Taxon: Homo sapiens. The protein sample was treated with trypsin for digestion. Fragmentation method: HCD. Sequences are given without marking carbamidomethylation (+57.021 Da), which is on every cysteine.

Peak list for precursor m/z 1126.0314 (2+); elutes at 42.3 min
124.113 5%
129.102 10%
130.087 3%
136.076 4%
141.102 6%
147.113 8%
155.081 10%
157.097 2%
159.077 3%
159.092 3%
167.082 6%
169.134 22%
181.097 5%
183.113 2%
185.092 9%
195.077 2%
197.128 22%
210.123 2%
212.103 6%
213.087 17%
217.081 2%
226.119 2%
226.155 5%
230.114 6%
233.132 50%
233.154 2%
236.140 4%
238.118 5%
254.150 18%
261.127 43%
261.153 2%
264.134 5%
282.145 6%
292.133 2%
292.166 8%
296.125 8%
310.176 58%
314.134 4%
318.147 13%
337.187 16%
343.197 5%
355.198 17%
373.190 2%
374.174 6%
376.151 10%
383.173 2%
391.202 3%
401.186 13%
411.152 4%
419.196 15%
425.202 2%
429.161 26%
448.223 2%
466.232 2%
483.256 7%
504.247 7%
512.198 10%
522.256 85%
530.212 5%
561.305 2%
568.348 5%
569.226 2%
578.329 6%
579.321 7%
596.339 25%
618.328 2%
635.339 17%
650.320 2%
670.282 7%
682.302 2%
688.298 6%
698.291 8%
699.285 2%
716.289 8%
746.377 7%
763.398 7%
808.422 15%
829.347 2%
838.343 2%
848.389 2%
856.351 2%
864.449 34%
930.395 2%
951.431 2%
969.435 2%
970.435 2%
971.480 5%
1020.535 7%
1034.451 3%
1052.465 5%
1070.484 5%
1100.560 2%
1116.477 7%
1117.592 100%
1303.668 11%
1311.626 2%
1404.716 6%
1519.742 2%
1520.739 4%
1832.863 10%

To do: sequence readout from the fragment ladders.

Neutral mass 2250.048 Da (precursor m/z 1126.0314, 2+).

The y ladder begins at 19.018 (water plus a proton) and is read from the C-terminus:
y1 147.113: +128.095 = K
y2 310.176: +163.063 = Y
y3 425.202: +115.026 = D
y4 522.256: +97.054 = P
y5 635.339: +113.083 = L/I
y6 763.398: +128.059 = Q
y7 864.449: +101.051 = T
y? 1020.535: +156.086 = maybe R, or G + V; order not shown
y? 1117.592: +97.057 = P
y? 1303.668: +186.076 = W
y? 1404.716: +101.048 = T
y? 1519.742: +115.026 = D
y? 1832.863: +313.121 = an unassigned stretch
Between the last y ion and the whole peptide (MH+): 418.19 = an unassigned stretch

b fragments, read from the N-terminus, starting with one proton (1.007):
b2 261.127: +260.120 = maybe L/I + M(+15.99), or P + Y; order not shown
b3 318.147: +57.020 = G
b4 419.196: +101.049 = T

That gives (260.120 Da)GT(313.121 Da)DTWP(156.086 Da)TQLPDYK; these steps do not settle the rest. L is written for L/I.

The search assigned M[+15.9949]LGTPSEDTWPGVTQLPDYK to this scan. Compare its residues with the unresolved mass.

260.120 = M[+15.9949]L (calculated 260.119)
313.121 = PSE (calculated 313.127)
156.086 = GV (calculated 156.090)
Peptide mass: 2250.051 Da (calculated).

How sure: very strong
Peaks accounted for: 147.113 y1, 310.176 y2, 425.202 y3, 522.256 y4, 635.339 y5, 763.398 y6, 864.449 y7, 1020.535 y9, 1117.592 y10, 1303.668 y11, 1404.716 y12, 1519.742 y13, 1832.863 y16, 261.127 b2, 318.147 b3, 419.196 b4, 129.102 y1-H2O, 130.087 y1-NH3, 292.166 y2-H2O, 504.247 y4-H2O, 746.377 y6-NH3, 1100.560 y10-NH3, 197.128 b2-CH4SO, 254.150 b3-CH4SO, 355.198 b4-CH4SO, 401.186 b4-H2O, 829.347 b8-H2O, 930.395 b9-H2O, 1070.484 b10-CH4SO, 233.132 a2, 391.202 a4, 155.081 int(PG), 157.097 int(GV), 159.077 int(GT), 167.082 int(PS-H2O), 185.092 int(PS), 212.103 int(TQ-H2O), 213.087 int(PD), 217.081 int(SE), 230.114 int(TQ), 296.125 int(PSE-H2O), 314.134 int(PSE), 343.197 int(TQL), 376.151 int(PDY), 429.161 int(PSED), 483.256 int(PGVTQ), 530.212 int(PSEDT), 596.339 int(PGVTQL), 716.289 int(PSEDTW), 136.076 immonium Y, 159.092 immonium W